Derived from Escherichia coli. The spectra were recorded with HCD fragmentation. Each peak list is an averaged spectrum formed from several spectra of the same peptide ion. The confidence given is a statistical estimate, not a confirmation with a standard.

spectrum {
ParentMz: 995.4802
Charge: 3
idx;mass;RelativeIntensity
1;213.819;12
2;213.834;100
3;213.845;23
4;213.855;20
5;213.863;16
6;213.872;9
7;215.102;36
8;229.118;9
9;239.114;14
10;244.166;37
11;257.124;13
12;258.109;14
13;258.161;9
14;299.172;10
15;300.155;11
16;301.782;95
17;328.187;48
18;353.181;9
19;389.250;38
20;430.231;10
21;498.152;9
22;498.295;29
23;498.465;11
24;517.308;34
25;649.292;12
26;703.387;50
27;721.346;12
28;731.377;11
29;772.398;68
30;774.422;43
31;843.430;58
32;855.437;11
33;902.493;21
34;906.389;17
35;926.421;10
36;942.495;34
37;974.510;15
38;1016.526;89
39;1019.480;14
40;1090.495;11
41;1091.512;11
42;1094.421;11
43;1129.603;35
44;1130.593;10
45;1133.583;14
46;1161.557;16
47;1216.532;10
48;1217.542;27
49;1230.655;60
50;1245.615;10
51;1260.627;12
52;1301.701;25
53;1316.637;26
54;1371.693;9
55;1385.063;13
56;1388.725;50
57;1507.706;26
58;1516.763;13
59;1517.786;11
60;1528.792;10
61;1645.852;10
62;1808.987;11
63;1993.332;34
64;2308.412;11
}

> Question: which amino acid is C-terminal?
Arginine, symbol R.

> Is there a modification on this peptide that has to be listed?
Yes, specifically phosphorylation on S16.

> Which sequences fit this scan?
FASGSQAEQLAAVQQS(ph)ATINQAWQTLR (prob. 99%)

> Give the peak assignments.
389.25 is y3, 517.31 is y4, 703.39 is y5, 774.42 is y6, 902.49 is y7, 1016.53 is y8, 1129.60 is y9, 1230.66 is y10, 1301.70 is y11, 649.29 is b7, 906.39 is b9, 1019.48 is b10, 1090.50 is b11, 1161.56 is b12, 1260.63 is b13, 1516.76 is b15, 299.17 is internal AVQ, 1091.51 is b11 M+1, 1130.59 is y9 M+1, 1517.79 is b15 M+1

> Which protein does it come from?
Co-chaperone protein HscB (hscB, P0A6L9), residues 36 to 62.